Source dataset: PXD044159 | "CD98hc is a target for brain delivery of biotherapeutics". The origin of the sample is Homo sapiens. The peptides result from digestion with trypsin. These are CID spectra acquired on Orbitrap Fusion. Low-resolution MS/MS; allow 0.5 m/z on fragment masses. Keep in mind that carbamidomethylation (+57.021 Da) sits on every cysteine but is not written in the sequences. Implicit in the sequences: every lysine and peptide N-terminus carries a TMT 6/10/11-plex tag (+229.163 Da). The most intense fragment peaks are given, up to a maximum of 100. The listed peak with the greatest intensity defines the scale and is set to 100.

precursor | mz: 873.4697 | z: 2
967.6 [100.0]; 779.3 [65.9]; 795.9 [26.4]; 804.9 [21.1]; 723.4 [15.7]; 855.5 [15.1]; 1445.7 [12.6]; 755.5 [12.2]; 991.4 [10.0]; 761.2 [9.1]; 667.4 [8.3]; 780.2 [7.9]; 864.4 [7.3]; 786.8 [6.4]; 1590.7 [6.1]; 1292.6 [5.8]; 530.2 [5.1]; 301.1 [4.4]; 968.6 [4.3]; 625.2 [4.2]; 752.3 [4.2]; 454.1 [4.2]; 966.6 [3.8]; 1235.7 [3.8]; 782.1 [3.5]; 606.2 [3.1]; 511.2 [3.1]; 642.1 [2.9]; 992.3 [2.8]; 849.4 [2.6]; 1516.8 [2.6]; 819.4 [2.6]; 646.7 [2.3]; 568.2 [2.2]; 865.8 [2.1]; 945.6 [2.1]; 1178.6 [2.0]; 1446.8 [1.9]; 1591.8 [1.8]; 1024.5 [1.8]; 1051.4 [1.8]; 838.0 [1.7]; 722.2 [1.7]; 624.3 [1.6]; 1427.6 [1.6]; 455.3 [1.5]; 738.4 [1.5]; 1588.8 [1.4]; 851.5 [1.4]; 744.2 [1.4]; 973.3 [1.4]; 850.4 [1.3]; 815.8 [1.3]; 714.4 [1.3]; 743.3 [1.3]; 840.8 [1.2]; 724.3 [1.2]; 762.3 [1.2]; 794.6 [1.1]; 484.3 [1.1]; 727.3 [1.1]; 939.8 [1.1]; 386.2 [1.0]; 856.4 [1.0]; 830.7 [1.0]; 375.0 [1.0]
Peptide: APKPDGPGGGPGGSH
Confidence: 0.99
Modified residues: only the fixed ones; Chemical formula: C70[13C]8H122N20[15N]2O23; Calculated monoisotopic mass: 1744.9262 Da; Precursor error: -0.8 ppm; Explained intensity: 73%; Bonds covered: 9 of 14; Protein match: RNA-binding protein FUS (FUS, P35637); Taxon: Homo sapiens
Peak labels: {"301.1": "b1", "454.1": "y5", "455.3": "y5 M+1", "511.2": "y6", "568.2": "y7", "625.2": "y8", "723.4": "y14^2+", "738.4": "b3-NH3", "752.3": "b13^2+", "755.5": "b3", "761.2": "y10-H2O", "762.3": "y10-H2O M+1", "779.3": "y10", "780.2": "y10 M+1", "795.9": "b14^2+", "864.4": "parent-H2O^2+", "967.6": "b5", "968.6": "b5 M+1", "991.4": "y12", "992.3": "y12 M+1", "1178.6": "b8", "1235.7": "b9", "1292.6": "b10", "1445.7": "y14", "1590.7": "b14", "1591.8": "b14 M+1"}